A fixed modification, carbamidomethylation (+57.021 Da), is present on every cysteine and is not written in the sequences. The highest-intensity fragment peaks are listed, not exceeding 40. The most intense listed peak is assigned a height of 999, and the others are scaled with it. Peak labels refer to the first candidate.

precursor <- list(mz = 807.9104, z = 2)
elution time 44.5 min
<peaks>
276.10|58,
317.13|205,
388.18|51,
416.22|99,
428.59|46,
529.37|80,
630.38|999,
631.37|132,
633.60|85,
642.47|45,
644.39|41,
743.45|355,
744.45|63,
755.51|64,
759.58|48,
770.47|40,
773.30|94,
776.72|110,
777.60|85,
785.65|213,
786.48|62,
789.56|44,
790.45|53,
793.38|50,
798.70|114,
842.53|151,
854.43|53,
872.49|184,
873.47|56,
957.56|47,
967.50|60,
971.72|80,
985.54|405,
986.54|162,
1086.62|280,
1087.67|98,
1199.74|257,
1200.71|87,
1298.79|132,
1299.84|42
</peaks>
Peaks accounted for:
276.10 → y2
630.38 → y6
743.45 → y7
842.53 → y8
971.72 → y9
1086.62 → y10
1199.74 → y11
1298.79 → y12
317.13 → b3
416.22 → b4
529.37 → b5
644.39 → b6
773.30 → b7
872.49 → b8
985.54 → b9
755.51 → b7-18
854.43 → b8-18
967.50 → b9-18
388.18 → a4
957.56 → a9
631.37 → y6 13C
744.45 → y7 13C
873.47 → b8 13C
986.54 → b9 13C
1087.67 → y10 13C
1200.71 → y11 13C
1299.84 → y12 13C
Peptide call: CGVVIDEVLPAADTR
Certainty: 99%
Modified residues: only the fixed ones
Formula: C68H115N19O24S
Calculated mass: 1613.8083 Da
Mass error: -1.3 ppm
Explained intensity: 81%
Cleavages seen: 8 of 14
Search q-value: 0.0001
From protein: Uncharacterized protein (Tb10.70.5720, Q38C38)
Neutral mass: 1613.806 Da

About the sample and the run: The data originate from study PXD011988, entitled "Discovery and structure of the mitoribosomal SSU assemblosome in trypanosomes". Organism(s): Trypanosoma brucei brucei TREU927. Conditions of this sample: strain: TREU927; material: affinity-purified mitoribosomal small subunit assembly intermediate. Digested with trypsin. Instrument for these spectra: LTQ Orbitrap Elite. Fragments were measured at unit resolution, so match them within 0.5 m/z.